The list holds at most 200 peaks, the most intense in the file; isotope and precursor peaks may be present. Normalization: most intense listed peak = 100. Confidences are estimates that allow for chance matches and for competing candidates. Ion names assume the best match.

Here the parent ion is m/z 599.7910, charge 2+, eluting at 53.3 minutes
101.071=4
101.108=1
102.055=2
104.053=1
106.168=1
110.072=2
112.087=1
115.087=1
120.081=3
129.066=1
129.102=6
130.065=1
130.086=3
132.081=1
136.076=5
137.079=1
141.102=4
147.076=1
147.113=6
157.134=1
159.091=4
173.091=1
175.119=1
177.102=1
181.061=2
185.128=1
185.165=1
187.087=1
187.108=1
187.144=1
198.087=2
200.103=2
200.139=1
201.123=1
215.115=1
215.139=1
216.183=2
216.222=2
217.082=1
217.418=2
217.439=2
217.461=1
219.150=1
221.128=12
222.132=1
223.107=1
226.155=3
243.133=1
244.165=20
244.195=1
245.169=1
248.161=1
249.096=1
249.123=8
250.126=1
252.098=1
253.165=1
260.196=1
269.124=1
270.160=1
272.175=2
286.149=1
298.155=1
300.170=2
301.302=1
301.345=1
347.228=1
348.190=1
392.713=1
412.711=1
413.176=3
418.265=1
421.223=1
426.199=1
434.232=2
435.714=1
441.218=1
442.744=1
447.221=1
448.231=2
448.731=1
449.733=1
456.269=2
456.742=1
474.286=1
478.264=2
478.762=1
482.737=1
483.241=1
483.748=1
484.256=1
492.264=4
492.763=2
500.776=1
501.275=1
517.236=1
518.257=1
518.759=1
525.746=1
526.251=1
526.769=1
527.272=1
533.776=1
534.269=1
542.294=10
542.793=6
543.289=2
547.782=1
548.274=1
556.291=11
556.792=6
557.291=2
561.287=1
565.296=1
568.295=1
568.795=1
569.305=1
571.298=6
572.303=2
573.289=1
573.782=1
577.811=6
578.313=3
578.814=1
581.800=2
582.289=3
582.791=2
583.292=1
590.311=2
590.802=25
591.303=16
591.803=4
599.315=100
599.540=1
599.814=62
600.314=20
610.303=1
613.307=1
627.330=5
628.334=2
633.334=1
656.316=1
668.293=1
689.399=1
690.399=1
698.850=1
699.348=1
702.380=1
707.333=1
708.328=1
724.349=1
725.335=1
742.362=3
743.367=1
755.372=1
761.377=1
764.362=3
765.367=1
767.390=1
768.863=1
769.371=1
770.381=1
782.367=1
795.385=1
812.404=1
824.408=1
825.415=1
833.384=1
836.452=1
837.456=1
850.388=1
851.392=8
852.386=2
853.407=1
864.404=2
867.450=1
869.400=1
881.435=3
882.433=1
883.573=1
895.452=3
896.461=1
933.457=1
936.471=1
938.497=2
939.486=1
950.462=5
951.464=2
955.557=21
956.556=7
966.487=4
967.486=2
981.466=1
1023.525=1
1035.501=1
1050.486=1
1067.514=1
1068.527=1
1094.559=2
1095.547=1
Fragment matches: y1 (147.113), y2 (260.196), y3 (347.228), y4 (418.265), y7 (707.333), y8 (764.362), y9 (851.392), y9^2 (426.199), y10 (950.462), b2 (249.123), b3 (348.190), y1-18 (129.102), y1-17 (130.086), y9-18 (833.384), a2 (221.128), Imm-K (101.108), Imm-F (120.081), a2 isotope (222.132), b2 isotope (250.126), y8 isotope (765.367), y10 isotope (951.464)
Ranked matches:
1. TFVSGACDASIK | 99%
Molecular formula: C51H83N13O18S
Theoretical neutral mass: 1197.5700 Da
Precursor error: -2.1 ppm
Protein: Guanine nucleotide-binding protein G(I)/G(S)/G(T) subunit beta-2 (Gnb2, P62880)
Organism: Mus musculus

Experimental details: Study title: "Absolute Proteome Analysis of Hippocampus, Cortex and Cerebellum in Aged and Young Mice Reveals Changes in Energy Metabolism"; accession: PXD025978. Sample origin: Mus musculus. Sample details: strain: C57BL/10J; extract: SDS lysate, MED FASP LysC and trypsin digest. Protein cleavage by trypsin. Peptides were fragmented with HCD and the spectra were recorded on Q Exactive HF.